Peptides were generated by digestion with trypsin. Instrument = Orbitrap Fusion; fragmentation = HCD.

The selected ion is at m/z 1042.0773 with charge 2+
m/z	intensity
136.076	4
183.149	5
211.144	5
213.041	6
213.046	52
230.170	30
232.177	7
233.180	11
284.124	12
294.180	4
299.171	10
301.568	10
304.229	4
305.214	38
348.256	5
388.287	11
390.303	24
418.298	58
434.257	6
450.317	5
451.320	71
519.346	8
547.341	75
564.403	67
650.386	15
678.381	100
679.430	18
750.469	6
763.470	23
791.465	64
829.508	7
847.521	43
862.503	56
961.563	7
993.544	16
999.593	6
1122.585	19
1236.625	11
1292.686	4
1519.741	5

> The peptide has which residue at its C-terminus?
Lysine [K].

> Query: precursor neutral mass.
Computed: 2082.140 Da. Method: (m/z − 1.00728) × 2.

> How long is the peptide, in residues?
The peptide is 13 residues long.

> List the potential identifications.
[+304.2071]-LEMIAMENPADLK[+304.2071]
Assignment confidence: very strong

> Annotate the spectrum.
678.381 -> b3, 547.341 -> b2, 451.320 -> y1, 564.403 -> y2, 791.465 -> b4, 418.298 -> b1, 862.503 -> b5, 847.521 -> y5, 305.214 -> tag ion, 390.303 -> a1, 763.470 -> a4, 1122.585 -> b7, 679.430 -> y3, 993.544 -> b6, 650.386 -> a3, 284.124 -> internal-PAD, 1236.625 -> b8, 519.346 -> a2, 961.563 -> y6, 829.508 -> y5-H2O, 750.469 -> y4, 1519.741 -> b11, 1292.686 -> y9

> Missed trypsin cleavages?
It has none.